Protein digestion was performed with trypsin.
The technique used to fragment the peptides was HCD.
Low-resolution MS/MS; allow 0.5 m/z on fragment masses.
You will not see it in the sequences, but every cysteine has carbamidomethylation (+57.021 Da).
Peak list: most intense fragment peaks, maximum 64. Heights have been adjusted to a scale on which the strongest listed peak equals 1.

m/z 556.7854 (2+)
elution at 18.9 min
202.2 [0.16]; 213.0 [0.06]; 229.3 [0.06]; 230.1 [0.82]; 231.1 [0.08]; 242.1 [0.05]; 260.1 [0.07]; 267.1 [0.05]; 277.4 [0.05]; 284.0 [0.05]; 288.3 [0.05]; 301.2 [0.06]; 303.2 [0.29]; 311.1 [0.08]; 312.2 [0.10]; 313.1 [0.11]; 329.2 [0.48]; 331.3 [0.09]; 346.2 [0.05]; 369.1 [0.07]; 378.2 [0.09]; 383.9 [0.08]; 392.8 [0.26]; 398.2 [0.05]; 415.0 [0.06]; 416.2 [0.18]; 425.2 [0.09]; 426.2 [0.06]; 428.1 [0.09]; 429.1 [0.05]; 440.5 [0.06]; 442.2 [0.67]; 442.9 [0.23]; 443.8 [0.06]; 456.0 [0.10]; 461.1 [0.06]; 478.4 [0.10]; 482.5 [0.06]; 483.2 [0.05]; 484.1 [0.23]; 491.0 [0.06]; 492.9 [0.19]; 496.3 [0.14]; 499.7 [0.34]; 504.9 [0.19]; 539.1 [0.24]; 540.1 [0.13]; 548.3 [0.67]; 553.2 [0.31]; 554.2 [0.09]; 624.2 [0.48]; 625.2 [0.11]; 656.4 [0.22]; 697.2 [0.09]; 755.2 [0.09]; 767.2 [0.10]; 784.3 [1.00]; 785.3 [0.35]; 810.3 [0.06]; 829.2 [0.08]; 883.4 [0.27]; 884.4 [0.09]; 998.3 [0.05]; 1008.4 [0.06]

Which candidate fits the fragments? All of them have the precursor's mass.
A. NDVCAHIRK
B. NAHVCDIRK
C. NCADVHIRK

Candidate A.

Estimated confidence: 0.99
Peak labels:
- b2-NH3, 213.0
- b2, 230.1
- y4(2+), 277.4
- a3, 301.2
- y2, 303.2
- b3-H2O, 311.1
- b3, 329.2
- y6(2+), 392.8
- y3-H2O, 398.2
- y3, 416.2
- y7(2+), 442.2
- a4, 461.1
- y8(2+), 499.7
- y4, 553.2
- y4 13C, 554.2
- y5, 624.2
- y5 13C, 625.2
- b6, 697.2
- y6, 784.3
- y6 13C, 785.3
- b7, 810.3
- y7, 883.4
- y7 13C, 884.4
- y8, 998.3